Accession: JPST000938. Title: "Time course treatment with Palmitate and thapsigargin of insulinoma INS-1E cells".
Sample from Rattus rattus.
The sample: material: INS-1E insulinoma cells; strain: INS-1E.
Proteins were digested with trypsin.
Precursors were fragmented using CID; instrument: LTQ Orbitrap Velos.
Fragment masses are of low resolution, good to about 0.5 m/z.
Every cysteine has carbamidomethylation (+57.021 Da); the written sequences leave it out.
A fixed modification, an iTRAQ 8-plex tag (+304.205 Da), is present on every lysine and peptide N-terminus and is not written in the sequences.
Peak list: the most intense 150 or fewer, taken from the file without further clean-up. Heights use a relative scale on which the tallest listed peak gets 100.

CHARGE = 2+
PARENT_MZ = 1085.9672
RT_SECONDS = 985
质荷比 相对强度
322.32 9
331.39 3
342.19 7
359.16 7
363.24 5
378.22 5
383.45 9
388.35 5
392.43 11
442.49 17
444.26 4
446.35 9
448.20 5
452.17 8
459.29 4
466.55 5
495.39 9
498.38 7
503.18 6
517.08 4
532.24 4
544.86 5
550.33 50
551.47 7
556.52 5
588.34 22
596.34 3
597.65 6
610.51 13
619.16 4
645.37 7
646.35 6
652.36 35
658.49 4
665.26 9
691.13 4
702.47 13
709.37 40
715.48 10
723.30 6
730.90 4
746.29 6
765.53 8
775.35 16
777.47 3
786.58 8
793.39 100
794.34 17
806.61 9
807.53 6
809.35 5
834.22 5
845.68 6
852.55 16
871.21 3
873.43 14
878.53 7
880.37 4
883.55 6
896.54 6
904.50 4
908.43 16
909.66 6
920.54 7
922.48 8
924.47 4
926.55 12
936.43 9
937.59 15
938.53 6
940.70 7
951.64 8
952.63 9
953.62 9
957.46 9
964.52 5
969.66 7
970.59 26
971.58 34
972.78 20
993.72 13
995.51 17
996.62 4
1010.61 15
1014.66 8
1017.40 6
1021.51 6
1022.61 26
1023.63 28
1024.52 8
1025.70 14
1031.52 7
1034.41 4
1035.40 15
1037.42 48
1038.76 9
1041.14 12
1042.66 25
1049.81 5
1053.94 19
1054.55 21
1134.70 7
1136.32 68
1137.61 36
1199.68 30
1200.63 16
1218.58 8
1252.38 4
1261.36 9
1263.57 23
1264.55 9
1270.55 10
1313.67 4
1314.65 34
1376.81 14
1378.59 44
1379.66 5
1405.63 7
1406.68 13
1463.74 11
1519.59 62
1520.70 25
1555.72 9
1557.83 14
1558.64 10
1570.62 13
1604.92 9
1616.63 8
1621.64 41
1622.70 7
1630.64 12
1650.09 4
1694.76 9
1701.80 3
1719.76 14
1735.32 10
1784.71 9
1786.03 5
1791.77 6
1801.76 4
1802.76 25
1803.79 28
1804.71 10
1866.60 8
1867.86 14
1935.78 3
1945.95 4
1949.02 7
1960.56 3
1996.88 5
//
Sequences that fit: {"M(+15.99)AEGGPGDVEDAGDCSGAR": "99%"}
Elemental formula: C77[13C]7H135N26[15N]O36S2
Calculated monoisotopic mass: 2169.9210 Da
Backbone bonds with an ion: 12 of 18
Protein match: Armadillo repeat-containing X-linked protein 3 (Armcx3, Q5XID7)
Precursor neutral mass: 2169.920 Da
What each peak is:
ion	m/z
b1	452.17
a2	495.39
y5-H2O	532.24
y5	550.33
y5 isotope	551.47
b3	652.36
y6	665.26
b4	709.37
y8-H2O	775.35
y8	793.39
y8 isotope	794.34
y9	908.43
b7	920.54
b8-H2O	1017.40
b8	1035.40
y10	1037.42
y11	1136.32
b10	1263.57
b10 isotope	1264.55
b11	1378.59
b11 isotope	1379.66
y14	1405.63
y16	1519.59
y16 isotope	1520.70
b14	1621.64
b14 isotope	1622.70
y17-H2O	1630.64
y18	1719.76
b18	1996.88